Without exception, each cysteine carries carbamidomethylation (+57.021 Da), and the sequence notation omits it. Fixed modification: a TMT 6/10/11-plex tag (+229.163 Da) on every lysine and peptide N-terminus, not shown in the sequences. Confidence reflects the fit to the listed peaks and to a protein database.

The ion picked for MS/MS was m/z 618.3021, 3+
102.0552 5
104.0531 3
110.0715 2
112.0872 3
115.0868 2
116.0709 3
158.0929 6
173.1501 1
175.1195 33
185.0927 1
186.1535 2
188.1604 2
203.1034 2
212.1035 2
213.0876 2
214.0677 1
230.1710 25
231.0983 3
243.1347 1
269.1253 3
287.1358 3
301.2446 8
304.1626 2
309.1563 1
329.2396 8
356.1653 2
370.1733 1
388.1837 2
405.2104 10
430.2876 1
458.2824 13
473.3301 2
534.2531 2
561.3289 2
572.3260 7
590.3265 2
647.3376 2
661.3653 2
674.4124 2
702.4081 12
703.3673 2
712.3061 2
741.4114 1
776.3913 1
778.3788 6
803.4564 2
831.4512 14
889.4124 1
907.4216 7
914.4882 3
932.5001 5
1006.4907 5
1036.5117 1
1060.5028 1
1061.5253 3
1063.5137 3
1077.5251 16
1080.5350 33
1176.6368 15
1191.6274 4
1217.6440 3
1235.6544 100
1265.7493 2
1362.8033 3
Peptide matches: {"LNDMASTDDGTLQSR": "fairly confident"}
Modified residues: only the fixed ones; Chemical formula: C71[13C]4H126N21[15N]O30S; Mass error: +0.5 ppm; Explained intensity: 19%; Backbone bonds with an ion: 5 of 14; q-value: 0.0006; Order not fixed by the main ion series: L1-D3, A5-D8, G10-S14
Peak annotations:
102.0552 5 ?
104.0531 3 immonium M
110.0715 2 ?
112.0872 3 immonium R-NH3
115.0868 2 ?
116.0709 3 ?
158.0929 6 y1-NH3
173.1501 1 ?
175.1195 33 y1
185.0927 1 ?
186.1535 2 ?
188.1604 2 ?
203.1034 2 ?
212.1035 2 ?
213.0876 2 ?
214.0677 1 ?
230.1710 25 whole tag
231.0983 3 ?
243.1347 1 ?
269.1253 3 ?
287.1358 3 ?
301.2446 8 ?
304.1626 2 ?
309.1563 1 ?
329.2396 8 ?
356.1653 2 ?
370.1733 1 ?
388.1837 2 ?
405.2104 10 ?
430.2876 1 ?
458.2824 13 ?
473.3301 2 ?
534.2531 2 ?
561.3289 2 ?
572.3260 7 b3
590.3265 2 ?
647.3376 2 ?
661.3653 2 y6
674.4124 2 ?
702.4081 12 ?
703.3673 2 b4
712.3061 2 ?
741.4114 1 ?
776.3913 1 y7
778.3788 6 ?
803.4564 2 ?
831.4512 14 ?
889.4124 1 ?
907.4216 7 ?
914.4882 3 ?
932.5001 5 ?
1006.4907 5 ?
1036.5117 1 ?
1060.5028 1 ?
1061.5253 3 ?
1063.5137 3 ?
1077.5251 16 ?
1080.5350 33 ?
1176.6368 15 ?
1191.6274 4 ?
1217.6440 3 ?
1235.6544 100 ?
1265.7493 2 ?
1362.8033 3 ?

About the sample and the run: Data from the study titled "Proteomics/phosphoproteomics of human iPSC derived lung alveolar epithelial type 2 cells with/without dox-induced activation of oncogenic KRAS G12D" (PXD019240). The sample was sourced from Homo sapiens. Conditions of this sample: strain: iPSC line with NKX2-1 GFP and SFTPC tdTomato reporters; material: iPSC-derived alveolar epithelial type 2 cells; genotype: doxycycline-inducible KRAS G12D in AAVS1; extract: whole proteome; tmt mix: doxycycline vs vehicle. The enzyme used for digestion was trypsin. The instrument in this experiment was Q Exactive HF-X. These are deconvoluted peaks, so an ion of higher charge, the precursor included, can appear at its 1+ m/z.